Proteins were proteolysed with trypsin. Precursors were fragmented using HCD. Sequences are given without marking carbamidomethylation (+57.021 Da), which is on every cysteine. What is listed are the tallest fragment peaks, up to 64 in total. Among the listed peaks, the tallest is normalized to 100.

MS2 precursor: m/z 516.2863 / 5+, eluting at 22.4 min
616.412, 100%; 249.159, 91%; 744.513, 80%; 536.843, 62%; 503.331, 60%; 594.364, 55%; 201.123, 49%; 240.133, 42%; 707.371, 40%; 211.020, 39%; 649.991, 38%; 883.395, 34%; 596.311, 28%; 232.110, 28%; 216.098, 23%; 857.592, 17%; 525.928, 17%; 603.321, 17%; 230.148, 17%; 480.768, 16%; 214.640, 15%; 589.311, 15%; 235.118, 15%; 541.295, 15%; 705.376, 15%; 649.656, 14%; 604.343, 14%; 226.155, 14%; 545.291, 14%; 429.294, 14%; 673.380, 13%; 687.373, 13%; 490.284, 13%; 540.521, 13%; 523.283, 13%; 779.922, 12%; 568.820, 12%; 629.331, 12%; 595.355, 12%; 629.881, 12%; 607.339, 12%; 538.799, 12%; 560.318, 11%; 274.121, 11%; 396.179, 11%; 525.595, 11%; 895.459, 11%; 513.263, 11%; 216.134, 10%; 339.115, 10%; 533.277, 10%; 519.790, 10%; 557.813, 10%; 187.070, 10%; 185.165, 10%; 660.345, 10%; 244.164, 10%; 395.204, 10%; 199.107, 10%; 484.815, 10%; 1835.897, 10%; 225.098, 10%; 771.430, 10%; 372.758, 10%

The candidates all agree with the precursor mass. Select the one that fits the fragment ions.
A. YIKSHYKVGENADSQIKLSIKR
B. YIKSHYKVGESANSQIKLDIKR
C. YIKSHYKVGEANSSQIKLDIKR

YIKSHYKVGENADSQIKLSIKR, labeled A. The b and y ions that match come to 14 for A, 4 for B and 5 for C.

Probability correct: 99%
Fragment ions:
187.070 internal GE
201.123 internal LS
216.098 internal SQ
216.134 internal KS
225.098 internal SH
249.159 a2
372.758 y6²⁺
429.294 y7²⁺
484.815 y8-NH3²⁺
503.331 y4
536.843 y9²⁺
538.799 b9²⁺
594.364 y10²⁺
603.321 b10²⁺
616.412 y5
629.331 b5
629.881 y11²⁺
660.345 b11²⁺
744.513 y6
771.430 y14-NH3²⁺
779.922 y14²⁺
857.592 y7